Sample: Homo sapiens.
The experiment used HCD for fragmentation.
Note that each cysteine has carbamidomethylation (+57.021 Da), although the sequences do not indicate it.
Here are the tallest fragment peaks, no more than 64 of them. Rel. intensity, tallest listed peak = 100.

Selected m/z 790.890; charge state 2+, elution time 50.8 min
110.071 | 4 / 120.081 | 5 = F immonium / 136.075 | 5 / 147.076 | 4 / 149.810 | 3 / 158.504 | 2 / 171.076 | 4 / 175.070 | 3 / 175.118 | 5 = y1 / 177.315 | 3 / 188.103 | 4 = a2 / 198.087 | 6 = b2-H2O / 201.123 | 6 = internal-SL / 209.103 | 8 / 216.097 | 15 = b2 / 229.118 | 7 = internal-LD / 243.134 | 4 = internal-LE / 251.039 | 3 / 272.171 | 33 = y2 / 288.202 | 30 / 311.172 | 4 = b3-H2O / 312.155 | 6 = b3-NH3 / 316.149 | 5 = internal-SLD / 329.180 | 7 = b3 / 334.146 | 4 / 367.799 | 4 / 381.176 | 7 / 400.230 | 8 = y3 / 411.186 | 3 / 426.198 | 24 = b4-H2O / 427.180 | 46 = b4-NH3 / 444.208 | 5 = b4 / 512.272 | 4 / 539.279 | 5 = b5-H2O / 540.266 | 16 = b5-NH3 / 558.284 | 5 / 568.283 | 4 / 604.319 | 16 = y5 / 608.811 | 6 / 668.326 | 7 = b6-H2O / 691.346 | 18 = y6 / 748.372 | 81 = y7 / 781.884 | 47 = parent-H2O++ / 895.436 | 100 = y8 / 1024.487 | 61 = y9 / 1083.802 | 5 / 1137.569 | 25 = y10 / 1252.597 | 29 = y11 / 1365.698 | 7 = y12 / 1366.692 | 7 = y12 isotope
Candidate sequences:
#1 QSLDLEFGSGFQPR - fairly confident
PTMs: none; Formula: C70H105N19O23; Monoisotopic mass: 1579.7631 Da; Cleavages seen: 11 of 13; From protein: ER membrane protein complex subunit 1 (EMC1, Q8N766); Protein positions: 262-275; Organism: Homo sapiens; Measured neutral mass: 1579.765 Da